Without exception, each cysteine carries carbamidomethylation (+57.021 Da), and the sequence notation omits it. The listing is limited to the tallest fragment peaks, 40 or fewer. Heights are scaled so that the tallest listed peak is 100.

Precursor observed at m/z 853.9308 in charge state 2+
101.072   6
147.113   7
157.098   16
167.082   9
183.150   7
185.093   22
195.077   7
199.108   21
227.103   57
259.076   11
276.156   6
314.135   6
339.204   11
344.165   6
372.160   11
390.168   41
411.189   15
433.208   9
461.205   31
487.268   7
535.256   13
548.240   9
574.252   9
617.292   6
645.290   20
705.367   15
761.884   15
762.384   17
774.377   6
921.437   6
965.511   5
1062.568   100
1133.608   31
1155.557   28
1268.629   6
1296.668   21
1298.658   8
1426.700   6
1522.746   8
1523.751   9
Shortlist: {"PSPEYAPIFGLMQEK": 0.99}
Modified residues: none | Chemical formula: C79H119N17O23S | Mass error: +5.0 ppm | Share of listed intensity explained: 78% | Backbone bonds with an ion: 9 of 14 | From protein: DNA (cytosine-5)-methyltransferase 1 (DNMT1, P26358) | Location: 491-505 | Precursor neutral mass: 1705.847 Da | Residues whose order the peaks leave open: P1-S2, P3-E4, I8-F9, G10-L11, M12-Q13
Peak identities: y9 = 1062.57, int(PE) = 227.10, int(PEY) = 390.17, y10 = 1133.61, int(PEYA) = 461.21, b2 = 185.09, int(PE-CO) = 199.11, y11 = 1296.67, b6 = 645.29, y13²⁺ M+1 = 762.38, a2 = 157.10, y13²⁺ = 761.88, y6 = 705.37, b4 = 411.19, y4 = 535.26, int(PEY-H2O) = 372.16, b2-H2O = 167.08, b5 = 574.25, y1 = 147.11, immonium Q = 101.07, y2 = 276.16, a6 = 617.29, int(SPE) = 314.14, y8 = 965.51

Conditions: Sample species: Homo sapiens. Sample conditions: strain: MCF7; material: cell line. Fragmentation | HCD.